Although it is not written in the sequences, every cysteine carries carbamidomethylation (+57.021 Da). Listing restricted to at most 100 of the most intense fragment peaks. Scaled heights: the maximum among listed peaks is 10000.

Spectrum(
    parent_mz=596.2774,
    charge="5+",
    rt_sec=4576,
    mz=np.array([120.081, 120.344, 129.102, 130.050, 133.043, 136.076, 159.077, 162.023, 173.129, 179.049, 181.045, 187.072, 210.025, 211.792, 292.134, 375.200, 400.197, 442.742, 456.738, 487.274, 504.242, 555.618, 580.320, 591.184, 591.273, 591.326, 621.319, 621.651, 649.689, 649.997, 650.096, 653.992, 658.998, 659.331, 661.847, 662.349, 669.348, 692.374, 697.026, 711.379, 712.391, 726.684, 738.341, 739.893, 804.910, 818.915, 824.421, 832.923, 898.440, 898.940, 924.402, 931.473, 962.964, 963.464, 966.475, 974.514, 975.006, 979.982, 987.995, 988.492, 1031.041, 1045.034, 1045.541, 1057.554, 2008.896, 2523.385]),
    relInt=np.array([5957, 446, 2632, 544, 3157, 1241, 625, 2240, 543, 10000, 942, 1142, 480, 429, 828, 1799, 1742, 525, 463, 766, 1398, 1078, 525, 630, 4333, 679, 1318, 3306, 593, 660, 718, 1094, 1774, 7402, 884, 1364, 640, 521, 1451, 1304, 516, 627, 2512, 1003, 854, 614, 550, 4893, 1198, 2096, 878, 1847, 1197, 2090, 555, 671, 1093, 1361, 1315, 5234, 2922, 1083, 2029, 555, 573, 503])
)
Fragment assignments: 375.200 is y3; 504.242 is y4; 591.273 is y5; 738.341 is y6; 924.402 is y8; 487.274 is b8^2; 580.320 is b9^2; 661.847 is b10^2; 711.379 is b11^2; 739.893 is b12^2; 832.923 is b14^2; 555.618 is b14^3; 898.440 is b15^2; 962.964 is b16^2; 130.050 is y1-H2O; 824.421 is b14-NH3^2; 120.081 is imm F; 136.076 is imm Y; 662.349 is b10^2 13C; 898.940 is b15^2 13C; 963.464 is b16^2 13C
Best match: YAKRAFVHWYVGEGMEEGEFSEARE
Chance of being right: 0.99
Other candidates: none
Precursor mass error: +0.2 ppm
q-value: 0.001
Precursor neutral mass: 2976.351 Da
Cleavage: one end was not made by the enzyme
Order not shown by the fragments: Y1-H8, E13-G14, G18-E19, A23-E25

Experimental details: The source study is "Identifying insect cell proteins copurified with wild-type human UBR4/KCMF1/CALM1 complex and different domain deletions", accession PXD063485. Species of origin: Trichoplusia ni. Experimental condition: strain: High Five cells; material: purified recombinant human UBR4/KCMF1/CALM1 complex with copurified insect proteins; extract: HisTrap affinity and size-exclusion purification. Enzyme used for proteolysis: Asp-N. The fragmentation method was HCD, and the measurements were made on Orbitrap Exploris 480.